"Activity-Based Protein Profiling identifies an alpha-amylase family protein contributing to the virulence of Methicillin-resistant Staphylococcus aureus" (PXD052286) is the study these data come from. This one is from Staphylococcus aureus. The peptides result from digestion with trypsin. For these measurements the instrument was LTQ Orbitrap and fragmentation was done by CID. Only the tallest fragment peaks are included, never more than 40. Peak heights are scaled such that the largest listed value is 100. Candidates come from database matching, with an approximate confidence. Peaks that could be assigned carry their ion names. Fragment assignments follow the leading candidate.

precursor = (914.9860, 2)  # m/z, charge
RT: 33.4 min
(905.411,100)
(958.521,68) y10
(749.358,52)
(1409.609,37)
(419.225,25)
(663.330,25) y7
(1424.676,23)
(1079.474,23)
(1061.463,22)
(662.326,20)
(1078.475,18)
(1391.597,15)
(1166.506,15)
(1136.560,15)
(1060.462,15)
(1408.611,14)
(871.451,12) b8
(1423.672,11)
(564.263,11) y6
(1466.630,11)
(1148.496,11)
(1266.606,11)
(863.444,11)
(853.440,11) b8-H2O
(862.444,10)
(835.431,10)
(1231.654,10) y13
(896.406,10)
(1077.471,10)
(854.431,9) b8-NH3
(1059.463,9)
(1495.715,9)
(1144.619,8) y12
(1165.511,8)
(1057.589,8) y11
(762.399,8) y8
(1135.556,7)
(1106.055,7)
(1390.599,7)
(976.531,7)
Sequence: ELINQSSVPVVVSGTN(deam)GK
Match probability: 65%
Precursor neutral mass: 1827.957 Da